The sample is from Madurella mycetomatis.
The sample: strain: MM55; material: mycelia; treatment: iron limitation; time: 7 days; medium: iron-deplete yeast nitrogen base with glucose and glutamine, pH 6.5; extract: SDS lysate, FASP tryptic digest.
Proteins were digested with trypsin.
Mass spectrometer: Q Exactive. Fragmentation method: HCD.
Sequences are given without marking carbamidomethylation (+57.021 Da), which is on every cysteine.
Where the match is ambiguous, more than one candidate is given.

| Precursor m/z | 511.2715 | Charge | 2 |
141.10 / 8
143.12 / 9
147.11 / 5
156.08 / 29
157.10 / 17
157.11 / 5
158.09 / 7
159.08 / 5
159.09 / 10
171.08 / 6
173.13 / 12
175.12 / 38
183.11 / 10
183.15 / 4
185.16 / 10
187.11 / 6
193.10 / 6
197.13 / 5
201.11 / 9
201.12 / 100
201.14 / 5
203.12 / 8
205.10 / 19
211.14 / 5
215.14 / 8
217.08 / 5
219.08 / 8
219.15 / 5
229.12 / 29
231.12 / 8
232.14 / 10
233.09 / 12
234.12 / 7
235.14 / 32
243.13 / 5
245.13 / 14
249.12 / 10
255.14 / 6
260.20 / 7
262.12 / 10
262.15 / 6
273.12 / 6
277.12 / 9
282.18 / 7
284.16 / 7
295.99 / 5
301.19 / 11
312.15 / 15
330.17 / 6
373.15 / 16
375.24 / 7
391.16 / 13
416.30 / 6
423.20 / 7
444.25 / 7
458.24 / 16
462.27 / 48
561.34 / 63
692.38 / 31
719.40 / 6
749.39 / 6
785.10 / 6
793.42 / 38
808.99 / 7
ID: DLTMVSLSR
Confidence: secure
Also possible: none
Formula: C42H76N12O15S; Monoisotopic mass: 1020.5274 Da; Intensity explained: 56%; Bond coverage: 7 of 8; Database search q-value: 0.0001; From protein: Pyruvate dehydrogenase E1 component subunit beta (MMYC01_206858, A0A175W190); Residues: 254-262; Organism: Madurella mycetomatis; Measured neutral mass: 1020.528 Da; Order taken from the database: D1-L2
Interpreted peaks: {"201.12": "a2", "561.34": "y5", "462.27": "y4", "793.42": "y7", "175.12": "y1", "692.38": "y6", "229.12": "b2", "205.10": "internal TM-CO", "312.15": "b3-H2O", "245.13": "y2-NH3", "233.09": "internal TM", "231.12": "internal MV", "203.12": "internal MV-CO", "215.14": "internal LT", "158.09": "y1-NH3", "444.25": "y4-H2O", "375.24": "y3", "187.11": "internal VS", "330.17": "b3", "262.15": "y2", "197.13": "internal LT-H2O", "157.11": "y1-H2O"}